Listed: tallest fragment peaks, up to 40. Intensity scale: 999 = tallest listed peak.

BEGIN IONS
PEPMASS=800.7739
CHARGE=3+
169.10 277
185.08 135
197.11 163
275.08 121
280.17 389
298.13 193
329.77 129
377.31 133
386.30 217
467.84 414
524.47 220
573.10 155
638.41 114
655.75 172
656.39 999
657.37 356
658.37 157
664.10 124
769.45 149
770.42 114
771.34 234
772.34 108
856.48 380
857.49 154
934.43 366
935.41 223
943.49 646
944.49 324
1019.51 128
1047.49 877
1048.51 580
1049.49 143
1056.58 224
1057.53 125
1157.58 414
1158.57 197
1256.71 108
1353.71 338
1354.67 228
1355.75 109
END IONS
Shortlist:
  HHGPQTLYLPVTLSSIPVFQR(+10), near certain
Elemental formula: C105[13C]6H172N26[15N]4O29; Theoretical neutral mass: 2399.2989 Da; Precursor mass error: +0.4 ppm; Source protein: Neutral alpha-glucosidase AB (GANAB, Q14697); Observed mass: 2399.300 Da
What each peak is:
| m/z | ion |
|---|---|
| 185.08 | y1 +R(+10) |
| 280.17 | y4^2 +VFQ |
| 656.39 | y5 +P |
| 769.45 | y6 +I |
| 856.48 | y7 +S |
| 943.49 | y8 +S |
| 1056.58 | y9 +L |
| 1157.58 | y10 +T |
| 1256.71 | y11 +V |
| 1353.71 | y12 +P |
| 275.08 | b2 +HH |
| 329.77 | b6^2 |
| 771.34 | b7 +L |
| 386.30 | b7^2 |
| 934.43 | b8 +Y |
| 467.84 | b8^2 |
| 1047.49 | b9 +L |
| 524.47 | b9^2 |
| 573.10 | b10^2 +P |
| 638.41 | y5-H2O |
| 664.10 | b12-H2O^2 |
| 1019.51 | a9 |
| 657.37 | y5 iso1 |
| 772.34 | b7 iso1 |
| 857.49 | y7 iso1 |
| 935.41 | b8 iso1 |
| 944.49 | y8 iso1 |
| 1048.51 | b9 iso1 |
| 1057.53 | y9 iso1 |
| 1158.57 | y10 iso1 |
| 1354.67 | y12 iso1 |

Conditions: Taxon: Homo sapiens. The mass spectrometer was Orbitrap Fusion. Expect fragment mass errors of up to 0.5 m/z.